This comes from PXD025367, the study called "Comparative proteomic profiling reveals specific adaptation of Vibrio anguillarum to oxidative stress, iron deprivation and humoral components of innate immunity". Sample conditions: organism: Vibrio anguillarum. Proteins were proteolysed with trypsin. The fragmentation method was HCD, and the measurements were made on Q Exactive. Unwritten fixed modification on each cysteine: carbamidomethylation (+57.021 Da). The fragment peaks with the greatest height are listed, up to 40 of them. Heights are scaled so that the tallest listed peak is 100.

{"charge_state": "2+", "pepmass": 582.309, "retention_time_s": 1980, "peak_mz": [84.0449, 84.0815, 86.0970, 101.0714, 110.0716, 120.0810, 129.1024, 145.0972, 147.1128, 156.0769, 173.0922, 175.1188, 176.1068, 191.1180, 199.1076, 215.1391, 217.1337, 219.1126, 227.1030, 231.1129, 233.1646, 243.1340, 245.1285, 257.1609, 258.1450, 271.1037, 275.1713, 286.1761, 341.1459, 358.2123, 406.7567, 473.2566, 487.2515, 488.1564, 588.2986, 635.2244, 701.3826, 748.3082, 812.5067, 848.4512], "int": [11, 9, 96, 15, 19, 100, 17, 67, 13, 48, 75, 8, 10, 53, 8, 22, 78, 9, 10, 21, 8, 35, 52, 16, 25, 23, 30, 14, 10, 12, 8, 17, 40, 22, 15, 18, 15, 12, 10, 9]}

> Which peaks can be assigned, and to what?
y1 +K = 147.1128, y2 +Q = 275.1713, y4 +PD = 487.2515, y5 +T = 588.2986, y6 +L = 701.3826, y7 +F = 848.4512, y8^2 +P = 473.2566, b2 +AF = 219.1126, y1-H2O = 129.1024, y2-H2O = 257.1609, y2-NH3 = 258.1450, a2 = 191.1180, int PDQ = 341.1459, int PFL = 358.2123, immonium Q-NH3 = 84.0449, immonium K-NH3 = 84.0815, immonium L/I = 86.0970, immonium Q = 101.0714, immonium F = 120.0810

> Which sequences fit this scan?
AFPFLTPDQK
How sure: 0.99

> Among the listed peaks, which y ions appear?
y1, y2, y4, y5, y6, y7 and y8.

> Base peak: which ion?
At m/z 120.0810 the ion is immonium F, which denotes the immonium ion of phenylalanine.

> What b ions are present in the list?
b2.